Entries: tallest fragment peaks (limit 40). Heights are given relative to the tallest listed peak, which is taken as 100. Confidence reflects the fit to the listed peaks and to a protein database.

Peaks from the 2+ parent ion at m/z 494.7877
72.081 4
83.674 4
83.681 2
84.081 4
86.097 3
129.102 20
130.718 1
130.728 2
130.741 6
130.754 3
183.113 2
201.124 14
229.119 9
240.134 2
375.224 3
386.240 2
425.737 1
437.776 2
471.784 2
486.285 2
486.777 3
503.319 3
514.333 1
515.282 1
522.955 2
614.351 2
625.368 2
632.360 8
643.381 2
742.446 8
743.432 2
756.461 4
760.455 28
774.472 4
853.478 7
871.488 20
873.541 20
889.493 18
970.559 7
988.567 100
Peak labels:
| m/z | ion |
|---|---|
| 375.224 | y(3) |
| 503.319 | y(4) |
| 632.360 | y(5) |
| 760.455 | y(6) |
| 873.541 | y(7) |
| 229.119 | b(2) |
| 614.351 | b(5) |
| 742.446 | b(6) |
| 871.488 | b(7) |
| 743.432 | y(6)-NH3 |
| 853.478 | b(7)-H2O |
| 201.124 | a(2) |
| 988.567 | prec |
| 386.240 | internal KEK |
| 514.333 | internal KEKK |
| 515.282 | internal EKKE |
| 72.081 | immonium V |
| 84.081 | immonium K-NH3 |
| 86.097 | immonium L/I |
Best hit: DLKEKKEV, favoured or VEEKKKEV, outside chance

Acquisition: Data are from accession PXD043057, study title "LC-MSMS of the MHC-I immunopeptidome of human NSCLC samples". Derived from Homo sapiens. The samples were not digested with a protease. The data come from orbitrap.